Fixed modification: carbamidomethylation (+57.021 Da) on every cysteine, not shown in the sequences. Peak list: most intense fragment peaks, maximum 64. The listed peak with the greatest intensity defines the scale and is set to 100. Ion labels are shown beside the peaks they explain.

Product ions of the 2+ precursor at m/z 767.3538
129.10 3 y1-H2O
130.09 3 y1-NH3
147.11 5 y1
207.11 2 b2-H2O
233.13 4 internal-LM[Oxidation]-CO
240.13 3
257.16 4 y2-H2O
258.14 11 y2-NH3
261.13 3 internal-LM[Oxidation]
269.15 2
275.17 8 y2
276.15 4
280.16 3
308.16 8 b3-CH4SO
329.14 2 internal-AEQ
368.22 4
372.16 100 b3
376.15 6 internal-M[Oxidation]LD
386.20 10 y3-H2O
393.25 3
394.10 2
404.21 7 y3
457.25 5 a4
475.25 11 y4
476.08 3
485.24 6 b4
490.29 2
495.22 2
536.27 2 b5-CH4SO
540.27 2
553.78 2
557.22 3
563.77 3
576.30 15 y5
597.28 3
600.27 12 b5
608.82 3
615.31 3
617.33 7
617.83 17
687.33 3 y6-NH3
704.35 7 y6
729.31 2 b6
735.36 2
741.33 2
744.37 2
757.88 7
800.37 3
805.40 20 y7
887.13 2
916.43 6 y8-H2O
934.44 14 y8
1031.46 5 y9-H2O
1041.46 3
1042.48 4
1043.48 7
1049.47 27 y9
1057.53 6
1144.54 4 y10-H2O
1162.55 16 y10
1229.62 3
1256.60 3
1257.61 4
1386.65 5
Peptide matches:
- [Gln->pyro-Glu]-QLM[Oxidation]LDETQTAEQK: 99%
Mods: cyclisation to pyroglutamate on the N-terminus and oxidation on M3
Elemental formula: C63H104N16O26S
Calculated monoisotopic mass: 1532.7028 Da
Error: -6.4 ppm
Intensity explained: 73%
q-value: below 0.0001
Order not shown by the fragments: Q1-M3

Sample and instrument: For digestion, trypsin was used. Instrument = Orbitrap Fusion Lumos; fragmentation = HCD.